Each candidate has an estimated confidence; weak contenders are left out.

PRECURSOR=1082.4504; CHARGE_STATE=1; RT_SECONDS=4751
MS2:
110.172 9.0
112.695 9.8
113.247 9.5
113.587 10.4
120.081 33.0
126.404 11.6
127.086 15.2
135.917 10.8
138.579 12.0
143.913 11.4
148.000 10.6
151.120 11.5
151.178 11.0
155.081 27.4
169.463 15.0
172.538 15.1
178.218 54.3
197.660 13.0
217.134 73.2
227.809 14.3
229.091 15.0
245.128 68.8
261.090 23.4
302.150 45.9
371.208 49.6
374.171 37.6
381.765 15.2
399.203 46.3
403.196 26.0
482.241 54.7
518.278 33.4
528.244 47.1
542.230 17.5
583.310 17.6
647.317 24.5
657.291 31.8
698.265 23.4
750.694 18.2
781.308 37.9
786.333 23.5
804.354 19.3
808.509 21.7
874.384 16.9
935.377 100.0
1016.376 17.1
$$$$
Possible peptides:
  FPGPFEEEM, 0.98
Modifications: none
Elemental formula: C50H67N9O16S
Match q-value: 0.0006
Neutral mass: 1081.443 Da
Matched peaks: {"935.377": "y_8", "217.134": "a_2", "245.128": "b_2", "371.208": "a_4", "528.244": "int(PGPFE)", "399.203": "b_4", "302.150": "b_3", "781.308": "y_6", "374.171": "int(PFE)", "120.081": "Imm-F", "657.291": "int(PGPFEE)", "261.090": "y_2-18", "804.354": "b_7"}

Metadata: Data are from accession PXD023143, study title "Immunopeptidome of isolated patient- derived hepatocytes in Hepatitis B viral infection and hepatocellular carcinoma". Source organism: Homo sapiens. Sample conditions: extract: HLA-I bound peptides (immunoprecipitation). Measurement was carried out with no protease digestion. Fragmentation: HCD; instrument: Orbitrap Fusion Lumos.